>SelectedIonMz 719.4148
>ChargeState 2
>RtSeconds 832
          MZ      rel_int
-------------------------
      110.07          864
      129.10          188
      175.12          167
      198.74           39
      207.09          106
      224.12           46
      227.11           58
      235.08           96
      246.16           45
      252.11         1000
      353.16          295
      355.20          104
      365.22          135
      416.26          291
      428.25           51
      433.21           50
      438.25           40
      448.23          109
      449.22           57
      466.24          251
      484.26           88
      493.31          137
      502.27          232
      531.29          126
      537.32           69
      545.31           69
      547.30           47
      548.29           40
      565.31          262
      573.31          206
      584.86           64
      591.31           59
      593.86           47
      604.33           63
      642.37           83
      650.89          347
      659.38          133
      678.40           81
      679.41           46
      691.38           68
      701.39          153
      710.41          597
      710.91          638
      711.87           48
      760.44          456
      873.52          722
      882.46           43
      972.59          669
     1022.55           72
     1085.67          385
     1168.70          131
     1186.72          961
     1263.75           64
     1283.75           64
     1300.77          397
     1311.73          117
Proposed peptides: {"HNTLVITKDAVAR": "99%"}
Modified residues: none | Calculated monoisotopic mass: 1436.8100 Da | Bonds covered: 12 of 12 | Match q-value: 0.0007 | Cleavage: one end was not made by the enzyme
Peak identities:
| m/z | ion |
|---|---|
| 110.07 | imm. H |
| 175.12 | y1 |
| 224.12 | a2 |
| 235.08 | b2-17 |
| 246.16 | y2 |
| 252.11 | b2 |
| 353.16 | b3 |
| 416.26 | y4 |
| 428.25 | y8-18^2+ |
| 438.25 | a4 |
| 448.23 | b4-18 |
| 466.24 | b4 |
| 531.29 | y5 |
| 537.32 | a5 |
| 547.30 | b10^2+ |
| 565.31 | b5 |
| 584.86 | y11-18^2+ |
| 593.86 | y11^2+ |
| 642.37 | y12-17^2+ |
| 650.89 | y12^2+ |
| 659.38 | y6 |
| 678.40 | b6 |
| 710.41 | p-18^2+ |
| 710.91 | p-17^2+ |
| 760.44 | y7 |
| 873.52 | y8 |
| 972.59 | y9 |
| 1085.67 | y10 |
| 1168.70 | y11-18 |
| 1186.72 | y11 |
| 1300.77 | y12 |

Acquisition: The analysed material came from Desulfofundulus sp. TPOSR. Cleavage enzyme: trypsin. The measurements used Orbitrap Exploris 480 as the mass spectrometer and HCD for fragmentation.